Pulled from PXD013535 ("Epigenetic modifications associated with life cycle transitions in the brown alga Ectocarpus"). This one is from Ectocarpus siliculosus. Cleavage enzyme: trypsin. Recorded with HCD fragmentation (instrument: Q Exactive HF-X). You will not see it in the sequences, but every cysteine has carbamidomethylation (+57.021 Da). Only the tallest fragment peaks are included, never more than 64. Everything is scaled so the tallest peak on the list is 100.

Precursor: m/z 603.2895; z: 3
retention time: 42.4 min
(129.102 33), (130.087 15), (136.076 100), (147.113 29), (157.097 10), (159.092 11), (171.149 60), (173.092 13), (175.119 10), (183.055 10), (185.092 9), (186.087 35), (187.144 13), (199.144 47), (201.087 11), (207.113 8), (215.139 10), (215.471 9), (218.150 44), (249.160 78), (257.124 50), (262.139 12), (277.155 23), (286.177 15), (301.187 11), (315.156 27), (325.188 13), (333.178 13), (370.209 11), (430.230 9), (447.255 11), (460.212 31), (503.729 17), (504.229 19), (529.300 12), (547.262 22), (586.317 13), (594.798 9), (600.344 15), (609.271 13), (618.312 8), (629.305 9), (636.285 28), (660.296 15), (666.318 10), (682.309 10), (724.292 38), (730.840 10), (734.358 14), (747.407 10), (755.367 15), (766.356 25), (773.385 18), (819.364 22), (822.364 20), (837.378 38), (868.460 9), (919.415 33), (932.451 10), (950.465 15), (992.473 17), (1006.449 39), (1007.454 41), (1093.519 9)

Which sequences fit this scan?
{"LYAEDNGLIHM(ox)ETSAK": "99%"}

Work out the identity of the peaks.
y1: 147.113
y2: 218.150
y6: 682.309
y7: 819.364
y8: 932.451
y12^2: 666.318
y13^2: 730.840
y14^2: 766.356
b2: 277.155
y1-H2O: 129.102
y1-NH3: 130.087
y6-CH4SO: 618.312
y7-CH4SO: 755.367
y14-CH4SO^2: 734.358
a2: 249.160
immonium Y: 136.076
Another precursor seems to contribute: VVSPWSSEDAK, 2+, precursor 602.80. Ions: b2 199.144, b3 286.177, y3 333.178, y6 636.285, y7 822.364, y8 919.415, y9 1006.449